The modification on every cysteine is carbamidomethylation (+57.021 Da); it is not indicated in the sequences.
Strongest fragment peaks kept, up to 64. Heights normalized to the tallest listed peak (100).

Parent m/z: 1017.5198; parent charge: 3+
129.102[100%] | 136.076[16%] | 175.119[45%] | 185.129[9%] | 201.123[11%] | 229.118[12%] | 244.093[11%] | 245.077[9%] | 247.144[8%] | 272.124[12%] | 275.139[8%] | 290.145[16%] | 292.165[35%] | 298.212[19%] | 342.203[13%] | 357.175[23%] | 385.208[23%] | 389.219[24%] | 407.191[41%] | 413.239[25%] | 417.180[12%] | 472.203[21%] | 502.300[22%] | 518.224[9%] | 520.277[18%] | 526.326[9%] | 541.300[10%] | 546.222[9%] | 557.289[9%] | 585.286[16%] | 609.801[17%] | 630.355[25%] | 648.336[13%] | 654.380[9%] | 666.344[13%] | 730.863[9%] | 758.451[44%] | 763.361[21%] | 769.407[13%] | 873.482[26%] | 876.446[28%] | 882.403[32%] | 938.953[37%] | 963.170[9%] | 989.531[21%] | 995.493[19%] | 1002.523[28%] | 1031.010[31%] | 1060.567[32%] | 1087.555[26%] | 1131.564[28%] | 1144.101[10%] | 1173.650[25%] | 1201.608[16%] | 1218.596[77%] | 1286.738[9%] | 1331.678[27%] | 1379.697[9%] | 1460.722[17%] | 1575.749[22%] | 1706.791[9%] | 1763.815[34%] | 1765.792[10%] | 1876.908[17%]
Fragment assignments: 175.12 y1 +R, 290.15 y2 +D, 389.22 y3 +V, 502.30 y4 +I, 630.36 y5 +Q, 758.45 y6 +K, 873.48 y7 +D, 1002.52 y8 +E, 1131.56 y9 +E, 1218.60 y10 +S, 609.80 y10^2, 1331.68 y11 +L, 666.34 y11^2, 1460.72 y12 +E, 730.86 y12^2, 1575.75 y13 +D, 1706.79 y14 +M, 1763.82 y15 +G, 882.40 y15^2, 1876.91 y16 +L, 938.95 y16^2, 995.49 y17^2 +I, 1031.01 y18^2 +A, 1087.56 y19^2 +I, 1144.10 y20^2 +I, 1201.61 y21^2 +D, 1379.70 y24^2 +DLQ, 292.17 b2 +YK, 407.19 b3 +D, 520.28 b4 +L, 648.34 b5 +Q, 763.36 b6 +D, 876.45 b7 +I, 989.53 b8 +I, 1060.57 b9 +A, 1173.65 b10 +I, 1286.74 b11 +L, 275.14 b2-NH3, 185.13 int IA, 201.12 int LS, 229.12 int DL, 244.09 int QD, 245.08 int DE, 298.21 int IIA, 342.20 int DII, 357.18 int DLQ, 413.24 int DIIA, 417.18 int LGMD, 472.20 int DLQD, 136.08 immonium Y
Peptide call: YKDLQDIIAILGMDELSEEDKQIVDR picked at isotope +1
How sure: 0.99
Molecular formula: C132H217N33O47S | Calculated monoisotopic mass: 3048.5325 Da | Bond coverage: 24 of 25 | Species: Helicobacter cinaedi | Stretches of unproven order: Y1-K2

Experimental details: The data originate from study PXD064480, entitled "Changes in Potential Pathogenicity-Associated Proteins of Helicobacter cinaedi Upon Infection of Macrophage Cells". organism=Helicobacter cinaedi CCUG 18818 = ATCC BAA-847. Sample details: strain: ATCC BAA-847. Proteins were digested with trypsin. Measured on Q Exactive HF.